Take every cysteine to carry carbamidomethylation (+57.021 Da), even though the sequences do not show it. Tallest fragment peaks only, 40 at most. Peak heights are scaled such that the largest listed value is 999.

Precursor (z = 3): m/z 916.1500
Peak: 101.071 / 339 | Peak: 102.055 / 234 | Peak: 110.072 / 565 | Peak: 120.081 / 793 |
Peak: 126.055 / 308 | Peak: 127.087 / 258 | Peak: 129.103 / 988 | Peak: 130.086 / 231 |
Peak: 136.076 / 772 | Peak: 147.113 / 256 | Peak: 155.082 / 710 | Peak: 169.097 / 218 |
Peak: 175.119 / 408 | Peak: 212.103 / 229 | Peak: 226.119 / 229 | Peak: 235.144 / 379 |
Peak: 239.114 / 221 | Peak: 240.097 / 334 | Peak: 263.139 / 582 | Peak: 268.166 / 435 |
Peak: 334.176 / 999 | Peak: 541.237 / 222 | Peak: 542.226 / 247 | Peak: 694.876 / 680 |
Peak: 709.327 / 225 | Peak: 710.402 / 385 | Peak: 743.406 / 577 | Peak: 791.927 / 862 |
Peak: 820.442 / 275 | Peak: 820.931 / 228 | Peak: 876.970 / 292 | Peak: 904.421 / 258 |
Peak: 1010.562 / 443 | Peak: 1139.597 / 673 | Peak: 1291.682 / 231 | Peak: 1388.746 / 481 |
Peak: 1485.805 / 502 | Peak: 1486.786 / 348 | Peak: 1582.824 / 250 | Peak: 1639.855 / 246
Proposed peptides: {"QQSTNPAPGILGPPPPSFHLGGPAVGPR": "90%"}
Mods: none; Formula: C124H192N36O35; Monoisotopic mass: 2745.4351 Da; Explained intensity: 63%
Identified fragments:
- 101.071: a1
- 110.072: Imm-H
- 120.081: Imm-F
- 127.087: internal PG-CO
- 155.082: internal PG
- 169.097: internal PA
- 175.119: y1
- 212.103: internal NP
- 226.119: internal APG
- 239.114: b2-H2O
- 240.097: b2-NH3
- 268.166: internal PGI
- 541.237: b5-H2O
- 542.226: b5-NH3
- 694.876: y14++
- 709.327: b7-H2O
- 710.402: y8
- 743.406: y15++
- 791.927: y16++
- 820.442: y17++
- 876.970: y18++
- 1010.562: y21++
- 1291.682: y13
- 1388.746: y14
- 1485.805: y15
- 1582.824: y16
- 1639.855: b17

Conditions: This one is from Homo sapiens. Experimental condition: material: peripheral blood mononuclear cells; treatment: inflammatory stimulation plus dexamethasone; extract: nuclear proteins; method: Q Exactive LC-MS/MS. Frag. method: HCD.